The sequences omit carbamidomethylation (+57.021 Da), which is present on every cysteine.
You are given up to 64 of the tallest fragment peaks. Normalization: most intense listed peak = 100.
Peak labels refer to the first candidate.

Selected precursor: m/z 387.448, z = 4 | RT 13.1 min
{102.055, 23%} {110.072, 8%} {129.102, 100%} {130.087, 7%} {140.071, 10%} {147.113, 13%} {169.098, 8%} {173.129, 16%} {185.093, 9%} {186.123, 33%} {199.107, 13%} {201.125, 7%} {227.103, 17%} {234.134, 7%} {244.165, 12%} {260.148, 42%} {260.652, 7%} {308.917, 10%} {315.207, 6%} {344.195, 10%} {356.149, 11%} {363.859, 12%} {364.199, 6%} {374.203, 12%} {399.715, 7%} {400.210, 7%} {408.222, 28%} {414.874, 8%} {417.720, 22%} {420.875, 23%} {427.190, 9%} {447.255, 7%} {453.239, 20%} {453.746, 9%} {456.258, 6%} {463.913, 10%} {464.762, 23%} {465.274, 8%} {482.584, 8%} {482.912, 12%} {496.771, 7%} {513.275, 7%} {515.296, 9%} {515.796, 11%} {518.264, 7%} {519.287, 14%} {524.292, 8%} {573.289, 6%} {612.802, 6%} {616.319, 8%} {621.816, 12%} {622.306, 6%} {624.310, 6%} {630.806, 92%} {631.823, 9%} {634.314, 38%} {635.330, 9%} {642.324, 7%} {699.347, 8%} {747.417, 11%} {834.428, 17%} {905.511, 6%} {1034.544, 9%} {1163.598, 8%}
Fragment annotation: y1 +K at 147.11, y4 +SRE at 519.29, y4^2 at 260.15, y5 +D at 634.31, y6^2 +L at 374.20, y7 +S at 834.43, y7^2 at 417.72, y8^2 +A at 453.24, y11^2 +PEE at 630.81, y11^3 at 420.88, y13^3 +GK at 482.58, b5 at 513.28, y1-H2O at 129.10, y1-NH3 at 130.09, imm E at 102.06
Candidates, best first:
  TGKPEEASLDSREK | 99%
PTMs: none; Intensity explained: 47%; Precursor neutral mass: 1545.763 Da

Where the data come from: Organism: Homo sapiens. Cleaved with trypsin. MS2 fragmentation method: HCD.